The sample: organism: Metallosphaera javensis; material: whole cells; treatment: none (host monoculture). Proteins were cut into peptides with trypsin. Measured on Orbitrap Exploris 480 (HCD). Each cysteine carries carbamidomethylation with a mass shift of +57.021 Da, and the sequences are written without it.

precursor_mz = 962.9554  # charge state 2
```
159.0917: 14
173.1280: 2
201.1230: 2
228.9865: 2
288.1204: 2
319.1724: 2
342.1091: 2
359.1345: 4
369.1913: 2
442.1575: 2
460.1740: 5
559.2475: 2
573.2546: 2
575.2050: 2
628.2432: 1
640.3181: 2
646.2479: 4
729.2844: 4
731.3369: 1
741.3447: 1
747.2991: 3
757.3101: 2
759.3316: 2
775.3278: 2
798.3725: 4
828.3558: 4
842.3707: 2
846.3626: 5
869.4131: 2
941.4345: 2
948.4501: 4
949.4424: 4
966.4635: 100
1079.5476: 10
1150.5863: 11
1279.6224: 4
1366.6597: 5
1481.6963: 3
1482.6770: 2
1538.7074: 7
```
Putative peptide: VTWGDSEAIPAGTGTYGSR (0.99)
Mods: none
Monoisotopic mass: 1923.8963 Da
Mass error: -0.0 ppm
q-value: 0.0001
Neutral mass: 1923.896 Da
Residues the ladder does not order: V1-T2, G12-Y16, G17-R19
Interpreted peaks:
immonium W: 159.0917
a2: 173.1280
b2: 201.1230
internal SEA: 288.1204
y3: 319.1724
internal WGD: 359.1345
b3-H2O: 369.1913
b5: 559.2475
y13 2+: 640.3181
b7-H2O: 757.3101
b7: 775.3278
y8: 798.3725
b8-H2O: 828.3558
b8: 846.3626
y9: 869.4131
b9-H2O: 941.4345
y10-H2O: 948.4501
y10-NH3: 949.4424
y10: 966.4635
y11: 1079.5476
y12: 1150.5863
y13: 1279.6224
y14: 1366.6597
y15: 1481.6963
y16: 1538.7074